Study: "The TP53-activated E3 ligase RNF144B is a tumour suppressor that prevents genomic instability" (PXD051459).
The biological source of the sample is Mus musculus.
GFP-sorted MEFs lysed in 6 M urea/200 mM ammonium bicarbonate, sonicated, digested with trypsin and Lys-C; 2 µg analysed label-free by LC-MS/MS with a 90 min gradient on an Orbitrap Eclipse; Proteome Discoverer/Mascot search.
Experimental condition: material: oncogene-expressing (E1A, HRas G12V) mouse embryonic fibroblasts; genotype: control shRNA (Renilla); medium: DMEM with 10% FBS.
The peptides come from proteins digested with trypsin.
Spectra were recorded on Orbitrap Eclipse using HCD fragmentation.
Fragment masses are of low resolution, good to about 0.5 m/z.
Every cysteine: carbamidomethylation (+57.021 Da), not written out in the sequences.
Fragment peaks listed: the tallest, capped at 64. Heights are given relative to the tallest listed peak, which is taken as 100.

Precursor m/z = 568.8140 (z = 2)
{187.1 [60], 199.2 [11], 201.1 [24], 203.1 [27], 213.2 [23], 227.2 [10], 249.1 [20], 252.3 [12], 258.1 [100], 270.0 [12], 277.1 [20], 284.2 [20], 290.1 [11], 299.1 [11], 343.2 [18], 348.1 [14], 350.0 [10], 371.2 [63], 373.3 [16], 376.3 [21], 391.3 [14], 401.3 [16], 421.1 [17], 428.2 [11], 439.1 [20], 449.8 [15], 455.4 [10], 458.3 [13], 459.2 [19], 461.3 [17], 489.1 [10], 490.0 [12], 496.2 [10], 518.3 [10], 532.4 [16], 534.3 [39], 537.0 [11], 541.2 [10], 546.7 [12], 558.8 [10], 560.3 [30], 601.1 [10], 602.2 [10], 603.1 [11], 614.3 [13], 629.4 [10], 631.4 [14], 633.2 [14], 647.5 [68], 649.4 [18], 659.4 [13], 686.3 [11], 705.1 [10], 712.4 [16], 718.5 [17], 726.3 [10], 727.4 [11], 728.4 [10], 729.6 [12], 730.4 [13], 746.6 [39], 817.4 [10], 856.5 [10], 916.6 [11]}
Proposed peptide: DAAIYLVTSLA (prob. 99%)
Mods: none; Calculated monoisotopic mass: 1135.6125 Da; Precursor mass error: +0.8 ppm; Explained intensity: 41%; Bonds covered: 8 of 10; Neutral mass: 1135.613 Da; Cleavage: one end was not made by the enzyme; Order not shown by the fragments: D1-A2, L10-A11
Marked peaks: 187.1 [b2], 203.1 [y2], 258.1 [b3], 290.1 [y3], 343.2 [a4], 371.2 [b4], 391.3 [y4], 534.3 [b5], 560.3 [prec-18^2+], 629.4 [b6-18], 647.5 [b6], 746.6 [b7], 916.6 [b9-18]